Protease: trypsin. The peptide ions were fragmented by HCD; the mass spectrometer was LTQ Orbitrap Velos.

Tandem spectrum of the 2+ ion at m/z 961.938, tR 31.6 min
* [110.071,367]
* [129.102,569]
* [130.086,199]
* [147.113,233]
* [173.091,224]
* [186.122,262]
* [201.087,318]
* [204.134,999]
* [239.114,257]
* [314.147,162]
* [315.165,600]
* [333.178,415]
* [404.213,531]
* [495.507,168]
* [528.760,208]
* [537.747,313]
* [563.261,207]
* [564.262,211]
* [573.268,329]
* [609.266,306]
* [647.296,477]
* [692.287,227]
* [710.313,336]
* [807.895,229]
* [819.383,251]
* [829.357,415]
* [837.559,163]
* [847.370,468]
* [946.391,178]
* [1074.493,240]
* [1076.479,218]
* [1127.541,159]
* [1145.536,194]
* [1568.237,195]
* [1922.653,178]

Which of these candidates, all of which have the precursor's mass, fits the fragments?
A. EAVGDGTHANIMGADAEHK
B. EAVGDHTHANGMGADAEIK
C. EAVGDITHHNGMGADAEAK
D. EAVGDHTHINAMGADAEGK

It is D, EAVGDHTHINAMGADAEGK. b and y ions matched in the spectrum: 3 for A, 5 for B, 4 for C and 13 for D.

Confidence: 99%
Marked peaks: 110.07: imm. H; 129.10: y1-18; 130.09: y1-17; 147.11: y1; 173.09: a2; 186.12: y2-18; 201.09: b2; 204.13: y2; 239.11: HT internal; 315.17: y3-18; 333.18: y3; 404.21: y4; 537.75: b10^2; 564.26: b11-18^2; 573.27: b11^2; 609.27: b6; 647.30: y7; 710.31: b7; 829.36: b8-18; 847.37: b8; 946.39: y10-17; 1074.49: b10; 1127.54: b11-18; 1145.54: b11